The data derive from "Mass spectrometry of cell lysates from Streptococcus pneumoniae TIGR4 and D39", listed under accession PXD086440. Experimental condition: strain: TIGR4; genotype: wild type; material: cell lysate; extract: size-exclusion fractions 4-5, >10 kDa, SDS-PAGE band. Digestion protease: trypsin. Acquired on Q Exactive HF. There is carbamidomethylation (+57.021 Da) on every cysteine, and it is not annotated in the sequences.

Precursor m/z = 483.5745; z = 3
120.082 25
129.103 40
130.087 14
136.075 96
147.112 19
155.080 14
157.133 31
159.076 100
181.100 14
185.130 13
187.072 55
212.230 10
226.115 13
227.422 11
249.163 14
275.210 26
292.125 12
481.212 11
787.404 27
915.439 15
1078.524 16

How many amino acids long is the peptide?
It contains 12 residues.

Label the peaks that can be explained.
- imm(F), 120.082
- y1-H2O, 129.103
- y1-NH3, 130.087
- imm(Y), 136.075
- y1, 147.112
- internal-AL-CO, 157.133
- a2, 159.076
- internal-AL, 185.130
- b2, 187.072
- y2, 275.210
- y6, 787.404
- y7, 915.439
- y8, 1078.524

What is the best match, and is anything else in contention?
1) DAALYQSYFDKK (very high, 99%)

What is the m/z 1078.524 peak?
The signal at m/z 1078.524 is annotated y8: the last 8 residues (YQSYFDKK), charge 1+.